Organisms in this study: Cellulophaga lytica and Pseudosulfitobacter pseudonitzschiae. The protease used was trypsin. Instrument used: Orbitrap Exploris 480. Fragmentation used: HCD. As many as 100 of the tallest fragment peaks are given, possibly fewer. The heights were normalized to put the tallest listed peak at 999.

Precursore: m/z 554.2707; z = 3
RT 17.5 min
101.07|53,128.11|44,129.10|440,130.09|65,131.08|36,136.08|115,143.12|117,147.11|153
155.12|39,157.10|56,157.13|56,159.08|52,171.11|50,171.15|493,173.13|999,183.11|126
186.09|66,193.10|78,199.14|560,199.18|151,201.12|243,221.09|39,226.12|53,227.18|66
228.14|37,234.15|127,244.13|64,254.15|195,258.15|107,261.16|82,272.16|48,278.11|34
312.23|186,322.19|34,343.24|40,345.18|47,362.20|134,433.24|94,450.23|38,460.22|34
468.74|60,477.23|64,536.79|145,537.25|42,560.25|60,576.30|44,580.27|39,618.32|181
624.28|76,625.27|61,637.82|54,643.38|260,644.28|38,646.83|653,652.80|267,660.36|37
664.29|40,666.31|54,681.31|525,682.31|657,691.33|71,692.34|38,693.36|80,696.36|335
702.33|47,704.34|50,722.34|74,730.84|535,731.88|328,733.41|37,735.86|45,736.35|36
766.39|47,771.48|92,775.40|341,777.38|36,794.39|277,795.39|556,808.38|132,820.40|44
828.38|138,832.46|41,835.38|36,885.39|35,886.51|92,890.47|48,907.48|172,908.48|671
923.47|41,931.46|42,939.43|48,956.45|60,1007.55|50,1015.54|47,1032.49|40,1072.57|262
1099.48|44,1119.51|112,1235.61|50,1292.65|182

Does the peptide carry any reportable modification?
Modifications to report: none.

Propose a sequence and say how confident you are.
SIGVGQYQHDVDQSK (99%)

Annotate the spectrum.
173.13 a2, 730.84 y13++, 129.10 y1-H2O, 652.80 y11++, 201.12 b2, 147.11 y1, 828.38 y7, 362.20 y3, 234.15 y2, 183.11 b2-H2O, 136.08 Imm-Y, 1119.51 y9, 258.15 b3, 624.28 y10++, 722.34 y13-NH3++, 691.33 y6, 130.09 y1-NH3, 477.23 y4, 560.25 y9++, 956.45 y8, 101.07 Imm-Q, 939.43 y8-NH3, 702.33 y12++, 345.18 y3-NH3, 576.30 y5, 644.28 y11-NH3++
Further peaks fit a co-eluting peptide: LSAVGYGEDKPIATNK, charge 3, m/z 554.96; its peaks: 261.16 y2, 272.16 b3, 433.24 y4, 643.38 y6, 777.38 b8, 1015.54 y9, 1072.57 y10, 1292.65 y12